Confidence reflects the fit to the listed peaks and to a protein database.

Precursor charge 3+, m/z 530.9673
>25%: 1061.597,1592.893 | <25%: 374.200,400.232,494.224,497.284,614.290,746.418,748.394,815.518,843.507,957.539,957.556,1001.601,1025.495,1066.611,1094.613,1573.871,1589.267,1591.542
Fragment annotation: 400.232 -> y4, 497.284 -> y5, 748.394 -> y7, 815.518 -> a6, 843.507 -> b6, 957.556 -> b7, 1094.613 -> b8
Top hit: K(+72.02)LRPLYNHPAGPR
Certainty: uncertain
Precursor neutral mass: 1589.880 Da

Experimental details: Sample source (organism): Mus musculus. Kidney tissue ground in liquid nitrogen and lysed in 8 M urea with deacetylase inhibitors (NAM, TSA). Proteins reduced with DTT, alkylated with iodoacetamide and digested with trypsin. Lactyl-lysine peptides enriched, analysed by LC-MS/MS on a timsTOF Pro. The sample: material: kidney. The digest was prepared with trypsin. Measured on timsTOF Pro. Charge deconvolution was applied to those fragments whose charge was readable.